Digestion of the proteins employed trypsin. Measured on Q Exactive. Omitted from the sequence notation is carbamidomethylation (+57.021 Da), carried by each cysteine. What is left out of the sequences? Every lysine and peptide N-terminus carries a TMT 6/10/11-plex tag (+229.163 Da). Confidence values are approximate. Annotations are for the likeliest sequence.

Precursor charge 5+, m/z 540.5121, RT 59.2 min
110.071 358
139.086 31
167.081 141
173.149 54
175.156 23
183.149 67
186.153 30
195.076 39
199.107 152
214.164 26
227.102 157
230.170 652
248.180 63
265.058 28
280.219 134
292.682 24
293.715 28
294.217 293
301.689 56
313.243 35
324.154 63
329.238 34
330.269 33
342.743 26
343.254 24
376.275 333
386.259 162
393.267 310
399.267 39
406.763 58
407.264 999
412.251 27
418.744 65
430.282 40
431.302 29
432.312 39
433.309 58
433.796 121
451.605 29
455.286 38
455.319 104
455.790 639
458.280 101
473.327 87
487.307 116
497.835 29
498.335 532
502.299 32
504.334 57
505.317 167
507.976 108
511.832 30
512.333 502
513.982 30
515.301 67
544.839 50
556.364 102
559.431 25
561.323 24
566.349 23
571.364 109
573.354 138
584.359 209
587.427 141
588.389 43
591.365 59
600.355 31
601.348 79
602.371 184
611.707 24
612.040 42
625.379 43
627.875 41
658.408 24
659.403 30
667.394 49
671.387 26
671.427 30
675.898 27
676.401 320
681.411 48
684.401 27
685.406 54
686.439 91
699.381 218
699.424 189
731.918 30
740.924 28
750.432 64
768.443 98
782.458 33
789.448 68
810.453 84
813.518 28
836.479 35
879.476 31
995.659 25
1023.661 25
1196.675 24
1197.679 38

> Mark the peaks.
376.275 is y1, 505.317 is y2, 602.371 is y3, 301.689 is y3^2, 587.427 is b1, 294.217 is b1^2, 342.743 is b2^2, 813.518 is b3, 407.264 is b3^2, 455.790 is b4^2, 1023.661 is b5, 512.333 is b5^2, 625.379 is b7^2, 611.707 is b10^3, 487.307 is y2-H2O, 584.359 is y3-H2O, 292.682 is y3-H2O^2, 671.387 is y4-H3PO4, 768.443 is y5-H3PO4, 627.875 is y7-H3PO4^2, 676.401 is y8-H3PO4^2, 740.924 is y9-H3PO4^2, 789.448 is y10-H3PO4^2, 559.431 is a1, 995.659 is a5, 199.107 is int(PE-CO), 227.102 is int(PE), 265.058 is int(PS(+79.97)), 324.154 is int(PEP), 455.319 is int(PK), 681.411 is int(PEPK), 810.453 is int(PEPKE), 230.170 is whole tag, 612.040 is b10^3 isotope

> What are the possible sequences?
KPEPIPEPKEPS(+79.97)PEK
How sure: highly likely
Competing matches: KPEPIPEPKES(+79.97)PPEK (less likely)

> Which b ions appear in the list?
b1, b2, b3, b4, b5, b7 and b10.

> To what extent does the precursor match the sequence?
The theoretical m/z is 540.5106, which gives an error of +2.8 ppm.

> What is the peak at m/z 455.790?
m/z 455.790 represents b4^2, namely the first 4 residues (KPEP), charge 2+.

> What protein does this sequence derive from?
Serine/arginine repetitive matrix protein 1 (SRRM1, Q8IYB3), residues 249 to 263.